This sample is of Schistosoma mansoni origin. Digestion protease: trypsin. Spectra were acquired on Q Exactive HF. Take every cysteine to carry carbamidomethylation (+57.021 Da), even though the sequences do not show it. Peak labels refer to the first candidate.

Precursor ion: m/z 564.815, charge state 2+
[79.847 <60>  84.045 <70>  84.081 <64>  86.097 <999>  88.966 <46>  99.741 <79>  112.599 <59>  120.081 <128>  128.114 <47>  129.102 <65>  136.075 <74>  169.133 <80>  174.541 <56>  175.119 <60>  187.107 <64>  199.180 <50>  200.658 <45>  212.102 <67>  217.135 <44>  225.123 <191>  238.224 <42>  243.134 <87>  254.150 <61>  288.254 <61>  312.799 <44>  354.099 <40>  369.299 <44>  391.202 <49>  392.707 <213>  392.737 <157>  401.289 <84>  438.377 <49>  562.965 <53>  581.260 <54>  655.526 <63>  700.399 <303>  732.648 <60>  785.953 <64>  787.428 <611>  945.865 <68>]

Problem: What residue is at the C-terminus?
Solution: R, arginine.

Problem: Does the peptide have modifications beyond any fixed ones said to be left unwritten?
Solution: Yes, this peptide carries acetylation on the N-terminus.

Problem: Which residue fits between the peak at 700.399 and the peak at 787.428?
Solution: The match is serine (S): gap 87.029, residue mass 87.032.

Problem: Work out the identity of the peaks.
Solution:
  86.097 immonium L/I
  175.119 y1
  187.107 int VS
  225.123 b2-18
  243.134 b2
  401.289 y3
  700.399 y6
  787.428 y7

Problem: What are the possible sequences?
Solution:
* (ac)-SIVSPSDLIR - 99%

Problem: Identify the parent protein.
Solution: acetate--CoA ligase (G4VI74), residues 2 to 11.